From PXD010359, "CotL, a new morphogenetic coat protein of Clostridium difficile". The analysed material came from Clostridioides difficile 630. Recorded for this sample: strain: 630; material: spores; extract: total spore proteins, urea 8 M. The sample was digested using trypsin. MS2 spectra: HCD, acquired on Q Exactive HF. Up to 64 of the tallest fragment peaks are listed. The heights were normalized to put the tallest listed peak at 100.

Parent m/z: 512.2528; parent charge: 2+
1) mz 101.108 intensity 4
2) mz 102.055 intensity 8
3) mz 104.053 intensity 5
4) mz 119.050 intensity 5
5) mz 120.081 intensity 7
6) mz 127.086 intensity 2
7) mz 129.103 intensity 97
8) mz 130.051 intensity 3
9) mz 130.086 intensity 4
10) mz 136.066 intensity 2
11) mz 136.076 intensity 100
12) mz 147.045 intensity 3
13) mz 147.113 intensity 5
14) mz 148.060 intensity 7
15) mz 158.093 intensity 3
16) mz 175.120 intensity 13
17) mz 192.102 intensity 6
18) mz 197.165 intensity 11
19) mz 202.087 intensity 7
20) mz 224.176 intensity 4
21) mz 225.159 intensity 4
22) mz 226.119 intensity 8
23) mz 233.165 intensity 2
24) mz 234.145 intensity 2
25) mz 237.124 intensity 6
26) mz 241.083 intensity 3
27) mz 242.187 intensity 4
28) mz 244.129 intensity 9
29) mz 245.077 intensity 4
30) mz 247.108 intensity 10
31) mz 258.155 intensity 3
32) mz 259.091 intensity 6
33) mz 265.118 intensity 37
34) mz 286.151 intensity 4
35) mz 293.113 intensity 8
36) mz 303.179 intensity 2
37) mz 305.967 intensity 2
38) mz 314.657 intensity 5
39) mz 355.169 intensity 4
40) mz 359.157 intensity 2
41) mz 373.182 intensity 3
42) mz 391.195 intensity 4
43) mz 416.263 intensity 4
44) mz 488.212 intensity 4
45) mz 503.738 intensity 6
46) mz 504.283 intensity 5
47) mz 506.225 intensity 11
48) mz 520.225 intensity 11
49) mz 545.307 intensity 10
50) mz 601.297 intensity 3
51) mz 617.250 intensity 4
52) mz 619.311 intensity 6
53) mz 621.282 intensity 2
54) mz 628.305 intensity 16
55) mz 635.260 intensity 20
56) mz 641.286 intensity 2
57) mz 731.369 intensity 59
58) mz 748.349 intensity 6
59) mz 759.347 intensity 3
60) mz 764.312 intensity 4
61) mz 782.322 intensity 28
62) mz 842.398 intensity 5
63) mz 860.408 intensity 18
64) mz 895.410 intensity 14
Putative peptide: KLFDKDEE [0.98]
Chemical formula: C45H70N10O17; Calculated mass: 1022.4920 Da; Mass error: -1.0 ppm; Explained intensity: 24%; Source protein: Metal-binding protein (CD630_35930, Q181J4); Observed mass: 1022.491 Da; Stretches of unproven order: K5-E7
Annotation: 101.108 is a1, 102.055 is imm. E, 120.081 is imm. F, 130.051 is y1-H2O, 148.060 is y1, 224.176 is b2-H2O, 225.159 is b2-NH3, 242.187 is b2, 244.129 is b4-NH3++, 259.091 is y2-H2O, 359.157 is internal DKD, 503.738 is prec-NH3++, 504.283 is b4, 506.225 is internal FDKD, 520.225 is y4, 617.250 is y5-H2O, 635.260 is y5, 764.312 is y6-H2O, 782.322 is y6, 895.410 is y7